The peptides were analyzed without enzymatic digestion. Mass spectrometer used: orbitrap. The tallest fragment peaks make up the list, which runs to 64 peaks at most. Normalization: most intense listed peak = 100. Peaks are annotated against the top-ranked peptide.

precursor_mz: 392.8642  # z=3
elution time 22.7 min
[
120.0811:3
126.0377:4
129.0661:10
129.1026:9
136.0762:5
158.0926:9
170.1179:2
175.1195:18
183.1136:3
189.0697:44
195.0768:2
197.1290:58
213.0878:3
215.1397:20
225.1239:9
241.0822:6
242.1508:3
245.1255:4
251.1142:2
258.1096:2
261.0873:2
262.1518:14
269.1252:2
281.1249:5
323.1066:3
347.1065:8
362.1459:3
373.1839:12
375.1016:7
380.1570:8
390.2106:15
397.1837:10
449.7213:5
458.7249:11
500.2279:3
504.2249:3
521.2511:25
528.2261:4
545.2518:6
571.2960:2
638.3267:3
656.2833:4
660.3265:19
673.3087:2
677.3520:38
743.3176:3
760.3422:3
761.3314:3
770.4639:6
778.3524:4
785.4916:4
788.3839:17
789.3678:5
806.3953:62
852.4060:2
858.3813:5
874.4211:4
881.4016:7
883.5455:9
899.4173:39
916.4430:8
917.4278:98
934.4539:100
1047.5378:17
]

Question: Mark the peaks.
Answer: 175.1195 (y1); 262.1518 (y2); 390.2106 (y3); 521.2511 (y4); 677.3520 (y5); 806.3953 (y6); 934.4539 (y7); 1047.5378 (y8); 158.0926 (y1-NH3); 245.1255 (y2-NH3); 373.1839 (y3-NH3); 504.2249 (y4-NH3); 660.3265 (y5-NH3); 788.3839 (y6-H2O); 789.3678 (y6-NH3); 916.4430 (y7-H2O); 917.4278 (y7-NH3); 458.7249 (y7-H2O++); 225.1239 (b2-H2O); 638.3267 (b5-H2O); 215.1397 (a2); 242.1508 (int(LQ)); 258.1096 (int(QE)); 545.2518 (int(QERM))

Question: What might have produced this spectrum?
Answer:
  ELQERMQSR - 99%

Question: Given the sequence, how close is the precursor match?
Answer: The error is -0.8 ppm, given a calculated m/z of 392.8645.